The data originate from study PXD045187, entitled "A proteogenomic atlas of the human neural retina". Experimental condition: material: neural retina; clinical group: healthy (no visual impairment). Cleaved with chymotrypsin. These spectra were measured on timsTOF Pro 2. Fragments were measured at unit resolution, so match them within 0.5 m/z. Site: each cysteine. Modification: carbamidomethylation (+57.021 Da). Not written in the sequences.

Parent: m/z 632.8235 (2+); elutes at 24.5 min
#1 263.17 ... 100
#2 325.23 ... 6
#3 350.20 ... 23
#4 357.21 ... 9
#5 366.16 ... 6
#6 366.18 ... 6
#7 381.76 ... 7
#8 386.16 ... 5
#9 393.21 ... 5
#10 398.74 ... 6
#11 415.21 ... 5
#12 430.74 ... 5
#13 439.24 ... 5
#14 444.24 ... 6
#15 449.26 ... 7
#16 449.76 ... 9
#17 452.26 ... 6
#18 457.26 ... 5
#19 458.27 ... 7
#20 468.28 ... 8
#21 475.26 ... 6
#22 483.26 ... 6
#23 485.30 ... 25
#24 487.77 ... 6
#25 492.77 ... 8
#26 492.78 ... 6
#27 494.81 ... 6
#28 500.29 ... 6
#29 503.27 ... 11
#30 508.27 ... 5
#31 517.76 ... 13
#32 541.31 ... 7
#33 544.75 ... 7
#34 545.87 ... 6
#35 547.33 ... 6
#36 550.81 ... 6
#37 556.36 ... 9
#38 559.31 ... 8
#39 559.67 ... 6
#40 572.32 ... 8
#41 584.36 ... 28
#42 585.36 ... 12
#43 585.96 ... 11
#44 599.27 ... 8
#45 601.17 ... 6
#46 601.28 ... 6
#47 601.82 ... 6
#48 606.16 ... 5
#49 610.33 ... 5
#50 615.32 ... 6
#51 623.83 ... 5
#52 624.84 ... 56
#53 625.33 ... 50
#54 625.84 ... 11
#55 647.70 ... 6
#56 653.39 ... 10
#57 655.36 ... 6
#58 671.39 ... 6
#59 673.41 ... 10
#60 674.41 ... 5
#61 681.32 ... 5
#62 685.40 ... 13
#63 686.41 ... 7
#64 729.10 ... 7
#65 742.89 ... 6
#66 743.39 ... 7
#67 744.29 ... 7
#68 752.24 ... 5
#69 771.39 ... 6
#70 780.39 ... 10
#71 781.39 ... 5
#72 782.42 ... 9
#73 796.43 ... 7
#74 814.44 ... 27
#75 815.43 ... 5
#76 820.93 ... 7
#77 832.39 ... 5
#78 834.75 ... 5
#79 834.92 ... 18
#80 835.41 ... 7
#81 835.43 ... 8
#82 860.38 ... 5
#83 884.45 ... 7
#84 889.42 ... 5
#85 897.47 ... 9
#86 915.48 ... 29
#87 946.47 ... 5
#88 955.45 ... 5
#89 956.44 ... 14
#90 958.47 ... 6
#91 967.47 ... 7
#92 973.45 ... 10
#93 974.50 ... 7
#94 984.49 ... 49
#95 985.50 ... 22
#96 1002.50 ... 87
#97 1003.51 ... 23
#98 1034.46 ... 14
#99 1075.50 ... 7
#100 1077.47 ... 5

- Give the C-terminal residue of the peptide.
  F, phenylalanine.

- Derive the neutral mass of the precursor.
  Evaluating 2 × (m/z − 1.00728) gives 1263.632 Da.

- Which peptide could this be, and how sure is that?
  KNEIVTETSPF
Conf.: 99%
Not ruled out: none in contention

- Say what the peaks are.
  263.17: y2+
350.20: y3+
457.26: a4+
468.28: b4-NH3+
485.30: b4+
556.36: a5+
584.36: b5+
585.36: b5+ 13C
681.32: y6+
685.40: b6+
686.41: b6+ 13C
780.39: y7+
781.39: y7+ 13C
796.43: b7-H2O+
814.44: b7+
815.43: b7+ 13C
897.47: b8-H2O+
915.48: b8+
984.49: b9-H2O+
1002.50: b9+
1003.51: b9+ 13C

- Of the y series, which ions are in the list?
  y2, y3, y6 and y7.

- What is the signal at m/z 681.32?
  The identity of the m/z 681.32 peak is y6+: the last 6 residues (TETSPF), charge 1+.